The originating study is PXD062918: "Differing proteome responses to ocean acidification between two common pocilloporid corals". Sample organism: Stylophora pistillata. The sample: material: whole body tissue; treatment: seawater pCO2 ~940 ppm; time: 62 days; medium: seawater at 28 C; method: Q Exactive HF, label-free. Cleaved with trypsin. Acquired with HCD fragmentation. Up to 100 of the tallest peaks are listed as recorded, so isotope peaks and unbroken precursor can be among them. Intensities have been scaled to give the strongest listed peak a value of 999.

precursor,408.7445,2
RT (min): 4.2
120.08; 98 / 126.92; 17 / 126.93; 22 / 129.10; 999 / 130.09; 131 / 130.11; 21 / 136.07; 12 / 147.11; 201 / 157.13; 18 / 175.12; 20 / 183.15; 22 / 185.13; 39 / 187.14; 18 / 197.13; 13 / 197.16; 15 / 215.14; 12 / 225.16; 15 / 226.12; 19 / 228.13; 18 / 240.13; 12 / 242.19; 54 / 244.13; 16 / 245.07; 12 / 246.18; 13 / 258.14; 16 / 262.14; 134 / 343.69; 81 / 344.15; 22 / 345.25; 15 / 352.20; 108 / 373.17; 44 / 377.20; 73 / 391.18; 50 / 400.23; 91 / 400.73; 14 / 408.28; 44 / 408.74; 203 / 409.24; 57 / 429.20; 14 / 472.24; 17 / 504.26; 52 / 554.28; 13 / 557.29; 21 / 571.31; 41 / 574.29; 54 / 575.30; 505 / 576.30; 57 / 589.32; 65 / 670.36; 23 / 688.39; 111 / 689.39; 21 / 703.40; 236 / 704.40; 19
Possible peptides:
* IKALEDK, good
PTMs: none
Calculated mass: 815.4753 Da
Precursor error: -1.0 ppm
Cleavages seen: 6 of 6
Neutral mass: 815.474 Da
Residues whose order the peaks leave open: none
Peaks accounted for: [(147.11, "y1+"), (262.14, "y2+"), (391.18, "y3+"), (504.26, "y4+"), (575.30, "y5+"), (703.40, "y6+"), (352.20, "y6++"), (242.19, "b2+"), (129.10, "y1-H2O+"), (130.09, "y1-NH3+"), (244.13, "y2-H2O+"), (373.17, "y3-H2O+"), (557.29, "y5-H2O+"), (343.69, "y6-NH3++"), (225.16, "b2-NH3+"), (400.23, "precursor-NH3++"), (408.74, "precursor++"), (157.13, "internal-AL-CO"), (185.13, "internal-AL"), (429.20, "internal-ALED"), (130.11, "y1-H2O+ iso1"), (400.73, "precursor-NH3++ iso1"), (576.30, "y5+ iso1"), (704.40, "y6+ iso1")]
Likely co-fragmented peptide: KEDVVVK, charge 2, m/z 408.74; its peaks: y2+ 246.18, b2+ 258.14, y3+ 345.25, b4+ 472.24, b5+ 571.31, y6+ 688.39